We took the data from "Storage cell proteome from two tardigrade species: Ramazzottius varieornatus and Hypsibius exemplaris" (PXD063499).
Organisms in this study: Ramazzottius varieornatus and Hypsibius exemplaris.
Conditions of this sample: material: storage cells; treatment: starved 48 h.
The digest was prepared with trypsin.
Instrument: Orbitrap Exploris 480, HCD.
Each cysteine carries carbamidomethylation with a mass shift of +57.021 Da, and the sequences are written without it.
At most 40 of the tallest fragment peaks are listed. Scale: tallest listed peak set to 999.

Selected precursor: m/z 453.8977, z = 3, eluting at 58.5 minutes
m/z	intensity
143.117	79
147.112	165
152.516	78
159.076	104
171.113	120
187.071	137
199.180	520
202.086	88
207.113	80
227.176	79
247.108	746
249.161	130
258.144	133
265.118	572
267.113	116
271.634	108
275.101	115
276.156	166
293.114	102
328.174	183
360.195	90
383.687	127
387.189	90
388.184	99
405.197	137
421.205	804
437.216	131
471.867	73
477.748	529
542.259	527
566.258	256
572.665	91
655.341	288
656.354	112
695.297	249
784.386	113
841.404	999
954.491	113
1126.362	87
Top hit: EYLIGEIHEEK
Conf.: 99%
Mods: none | Formula: C61H94N14O21 | Theoretical neutral mass: 1358.6718 Da | Precursor mass error: -0.4 ppm | Share of listed intensity explained: 75% | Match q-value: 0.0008 | Protein: Cytochrome b5 (RvY_13573-1, A0A1D1VSD2) | Location: 82-92 | Precursor neutral mass: 1358.671 Da | Residues the ladder does not order: E1-Y2
What each peak is: y1 at 147.112, y2 at 276.156, y3 at 405.197, y4 at 542.259, y4(2+) at 271.634, y5 at 655.341, y5(2+) at 328.174, y6 at 784.386, y7 at 841.404, y7(2+) at 421.205, y8 at 954.491, y8(2+) at 477.748, b2 at 293.114, y2-H2O at 258.144, y3-H2O at 387.189, y6-H2O(2+) at 383.687, b2-H2O at 275.101, b3-H2O at 388.184, a2 at 265.118, int. IG-CO at 143.117, int. GE-CO at 159.076, int. IG at 171.113, int. GE at 187.071, int. LI-CO at 199.180, int. LI at 227.176, int. GEIH at 437.216